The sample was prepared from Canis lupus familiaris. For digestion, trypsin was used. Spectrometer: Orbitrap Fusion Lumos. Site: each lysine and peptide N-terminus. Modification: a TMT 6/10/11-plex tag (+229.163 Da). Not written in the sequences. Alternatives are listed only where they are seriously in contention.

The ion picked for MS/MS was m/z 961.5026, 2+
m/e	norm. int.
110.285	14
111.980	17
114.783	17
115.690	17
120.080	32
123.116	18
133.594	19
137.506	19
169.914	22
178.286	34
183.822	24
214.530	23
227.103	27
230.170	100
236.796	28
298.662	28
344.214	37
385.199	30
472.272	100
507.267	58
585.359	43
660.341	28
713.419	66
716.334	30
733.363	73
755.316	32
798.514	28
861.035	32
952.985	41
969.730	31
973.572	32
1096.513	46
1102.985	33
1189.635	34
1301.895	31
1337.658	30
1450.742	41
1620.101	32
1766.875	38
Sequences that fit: {"NQIQLFSEPEFQGR": "very high, 99%"}
Modifications: only the fixed ones
Formula: C83[13C]4H133N22[15N]O26
Calculated mass: 1920.9897 Da
Bond coverage: 8 of 13
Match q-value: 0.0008
Order taken from the database: S7-E8, P9-E10, F11-R14
Ion assignments:
507.267 y4
733.363 y6
1096.513 y9
1337.658 y11
1450.742 y12
344.214 b1
472.272 b2
585.359 b3
713.419 b4
973.572 b6
1189.635 b8
716.334 y6-NH3
952.985 p-NH3 2+
227.103 EP internal
120.080 Imm-F
230.170 cleaved tag